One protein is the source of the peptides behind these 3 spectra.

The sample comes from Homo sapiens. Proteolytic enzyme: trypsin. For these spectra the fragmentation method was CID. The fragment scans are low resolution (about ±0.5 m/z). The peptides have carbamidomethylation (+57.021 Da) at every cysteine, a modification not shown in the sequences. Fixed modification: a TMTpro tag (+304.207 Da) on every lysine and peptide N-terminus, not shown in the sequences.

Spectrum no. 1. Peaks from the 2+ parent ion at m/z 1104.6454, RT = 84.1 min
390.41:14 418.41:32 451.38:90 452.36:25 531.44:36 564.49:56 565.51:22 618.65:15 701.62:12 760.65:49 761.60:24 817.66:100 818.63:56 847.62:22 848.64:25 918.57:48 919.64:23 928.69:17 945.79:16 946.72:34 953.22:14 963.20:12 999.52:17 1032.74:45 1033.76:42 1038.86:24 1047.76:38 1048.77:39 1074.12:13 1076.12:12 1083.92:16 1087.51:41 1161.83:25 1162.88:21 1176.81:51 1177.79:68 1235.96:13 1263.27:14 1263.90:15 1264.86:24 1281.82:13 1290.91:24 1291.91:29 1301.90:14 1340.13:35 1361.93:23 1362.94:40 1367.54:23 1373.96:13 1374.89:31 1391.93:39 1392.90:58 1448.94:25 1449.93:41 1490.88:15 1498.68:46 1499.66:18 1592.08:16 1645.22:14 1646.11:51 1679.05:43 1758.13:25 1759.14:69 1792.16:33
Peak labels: 451.38 y1+ +K, 564.49 y2+ +L, 760.65 y4+ +PV, 817.66 y5+ +G, 945.79 y6+ +Q, 1032.74 y7+ +S, 1161.83 y8+ +E, 1290.91 y9+ +E, 1361.93 y10+ +A, 418.41 b1+ +L, 531.44 b2+ +L, 618.65 b3+ +S, 847.62 b5+ +TQ, 918.57 b6+ +A, 1047.76 b7+ +E, 1176.81 b8+ +E, 1263.90 b9+ +S, 1391.93 b10+ +Q, 1448.94 b11+ +G, 1758.13 b14+ +PVL, 928.69 y6-NH3+, 701.62 b4-H2O+, 390.41 a1+, 452.36 y1+ isotope, 565.51 y2+ isotope, 761.60 y4+ isotope, 818.63 y5+ isotope, 919.64 b6+ isotope, 1162.88 y8+ isotope
Plausible peptides:
1. LLSTQAEESQGPVLK	very high

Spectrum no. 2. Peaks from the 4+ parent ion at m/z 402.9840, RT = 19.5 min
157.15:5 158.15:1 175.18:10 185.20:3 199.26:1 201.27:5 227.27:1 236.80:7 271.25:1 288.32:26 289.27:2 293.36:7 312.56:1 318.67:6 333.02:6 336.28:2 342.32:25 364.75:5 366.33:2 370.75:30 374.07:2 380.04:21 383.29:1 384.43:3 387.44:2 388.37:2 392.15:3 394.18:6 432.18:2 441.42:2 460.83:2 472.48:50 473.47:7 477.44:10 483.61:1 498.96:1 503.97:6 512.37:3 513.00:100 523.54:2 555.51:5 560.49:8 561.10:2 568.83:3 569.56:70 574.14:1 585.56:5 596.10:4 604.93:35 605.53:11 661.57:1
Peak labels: 175.18 y1+ +R, 288.32 y2+ +L, 472.48 y4+ +AI, 585.56 y5+ +L, 477.44 b6++, 513.00 b7++ +A, 569.56 b8++ +L, 380.04 b8+++, 604.93 b9++ +A, 342.32 b7+++ or b4-H2O++, 473.47 y4+ isotope
Plausible peptides:
1. GTTHHDALAILR	very high

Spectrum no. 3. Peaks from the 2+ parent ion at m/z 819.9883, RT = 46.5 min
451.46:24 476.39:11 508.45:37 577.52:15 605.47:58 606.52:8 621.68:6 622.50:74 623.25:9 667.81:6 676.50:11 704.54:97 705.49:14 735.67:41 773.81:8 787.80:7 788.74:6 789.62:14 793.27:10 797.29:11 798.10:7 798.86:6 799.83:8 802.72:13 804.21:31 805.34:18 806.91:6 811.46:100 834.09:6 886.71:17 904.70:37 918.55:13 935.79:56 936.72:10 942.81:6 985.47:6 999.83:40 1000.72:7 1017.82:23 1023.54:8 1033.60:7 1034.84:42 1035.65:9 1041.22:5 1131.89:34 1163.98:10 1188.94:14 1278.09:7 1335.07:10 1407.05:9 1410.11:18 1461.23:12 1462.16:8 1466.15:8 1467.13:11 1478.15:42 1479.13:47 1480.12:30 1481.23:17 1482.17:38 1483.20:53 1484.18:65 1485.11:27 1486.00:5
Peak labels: 451.46 y1+ +K, 508.45 y2+ +G, 622.50 y3+ +N, 735.67 y4+ +I, 935.79 y6+ +LS, 1034.84 y7+ +V, 1163.98 y8+ +E, 1278.09 y9+ +N, 476.39 b2+ +GN, 605.47 b3+ +E, 704.54 b4+ +V, 904.70 b6+ +LS, 1131.89 b8+ +IN, 1188.94 b9+ +G, 886.71 b6-H2O+, 999.83 b7-H2O+, 577.52 a3+, 676.50 a4+, 789.62 a5+, 1017.82 b7+ or y7-NH3+, 811.46 parent-H2O++, 606.52 b3+ isotope, 705.49 b4+ isotope, 936.72 y6+ isotope, 1035.65 y7+ isotope
Plausible peptides:
1. GNEVLSINGK	very high

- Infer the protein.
  Pro-interleukin-16 (IL16, Q14005).

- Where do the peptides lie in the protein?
  LLSTQAEESQGPVLK (944-958), GNEVLSINGK (1159-1168), GTTHHDALAILR (1172-1183).

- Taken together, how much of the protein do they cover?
  37 of the 1332 residues, or 3%.